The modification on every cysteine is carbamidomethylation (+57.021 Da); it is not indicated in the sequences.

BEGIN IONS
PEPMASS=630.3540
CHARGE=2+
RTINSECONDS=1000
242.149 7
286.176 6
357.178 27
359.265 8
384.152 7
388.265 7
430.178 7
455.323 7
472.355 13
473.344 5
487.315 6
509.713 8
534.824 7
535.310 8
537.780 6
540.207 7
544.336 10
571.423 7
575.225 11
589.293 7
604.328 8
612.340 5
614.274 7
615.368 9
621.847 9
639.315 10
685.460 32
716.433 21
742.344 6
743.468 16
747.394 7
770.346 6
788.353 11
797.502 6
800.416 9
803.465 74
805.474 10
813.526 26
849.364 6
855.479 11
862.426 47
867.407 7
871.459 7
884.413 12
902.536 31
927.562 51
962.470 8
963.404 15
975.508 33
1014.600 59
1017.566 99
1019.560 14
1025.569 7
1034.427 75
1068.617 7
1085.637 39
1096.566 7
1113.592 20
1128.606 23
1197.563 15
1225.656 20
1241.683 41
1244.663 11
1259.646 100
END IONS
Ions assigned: 359.265 y3+ +LVK | 472.355 y4+ +L | 571.423 y5+ +V | 685.460 y6+ +N | 813.526 y7+ +Q | 927.562 y8+ +N | 1014.600 y9+ +S | 1085.637 y10+ +A | 788.353 b8+ | 1113.592 b11+ +LLV | 455.323 y4-NH3+ | 1068.617 y10-NH3+ | 770.346 b8-H2O+ | 884.413 b9-NH3+ | 1096.566 b11-NH3+ | 621.847 prec-NH3++
Peptide matches:
  SSASNQNVLLVK - 0.99
Modifications: none; Molecular formula: C53H94N16O19; Monoisotopic mass: 1258.6881 Da; Error: +4.2 ppm; Cleavages seen: 9 of 11; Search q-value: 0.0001; Precursor neutral mass: 1258.693 Da; Order taken from the database: L10-V11
Further peaks fit a co-eluting peptide: LQDVSTAGVVAAK (2+, m/z 629.85): 242.149 b2+ | 357.178 b3+ | 716.433 y8+ | 803.465 y9+ | 871.459 b9+ | 902.536 y10+ | 1017.566 y11+

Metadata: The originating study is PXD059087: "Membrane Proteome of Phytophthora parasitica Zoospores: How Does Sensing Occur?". The origin of the sample is Phytophthora nicotianae. Sample details: material: zoospore flagella membrane fraction; time: zoospore stage; medium: V8 liquid medium, then 2% water agar for 7 days, zoospores released in water; extract: membrane-enriched (Mem-PER), SDS-PAGE gel band in-gel tryptic digest. Proteins were subjected to digestion with trypsin. Spectra were acquired on timsTOF Pro.